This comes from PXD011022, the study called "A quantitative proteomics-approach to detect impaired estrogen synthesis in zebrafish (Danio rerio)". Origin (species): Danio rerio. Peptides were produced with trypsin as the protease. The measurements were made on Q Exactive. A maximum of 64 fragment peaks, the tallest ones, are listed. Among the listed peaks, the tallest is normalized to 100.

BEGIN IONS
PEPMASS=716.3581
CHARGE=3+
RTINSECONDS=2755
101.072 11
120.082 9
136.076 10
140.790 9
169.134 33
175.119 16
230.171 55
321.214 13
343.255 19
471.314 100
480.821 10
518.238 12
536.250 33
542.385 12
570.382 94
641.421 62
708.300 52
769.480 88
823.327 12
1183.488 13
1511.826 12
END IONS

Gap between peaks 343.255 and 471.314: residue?
Gap 128.059: glutamine (Q), residue mass 128.059.

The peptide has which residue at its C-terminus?
Arginine [R].

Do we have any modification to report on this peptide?
Yes, it bears a TMT 6/10/11-plex tag on the N-terminus.

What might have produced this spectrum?
(tmt)-IQVAQPVVEMDGDEMTR, confident, 99%

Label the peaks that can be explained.
- 175.119: y1
- 536.250: y4
- 708.300: y6
- 823.327: y7
- 343.255: b1
- 471.314: b2
- 570.382: b3
- 641.421: b4
- 769.480: b5
- 518.238: y4-H2O
- 542.385: a3
- 101.072: Q immonium
- 230.171: intact tag

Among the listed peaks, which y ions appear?
y1, y4, y6 and y7.

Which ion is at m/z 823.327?
The peak at m/z 823.327 is y7: the last 7 residues (DGDEMTR), charge 1+.

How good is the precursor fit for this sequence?
The error is -3.6 ppm, given a calculated m/z of 716.3607.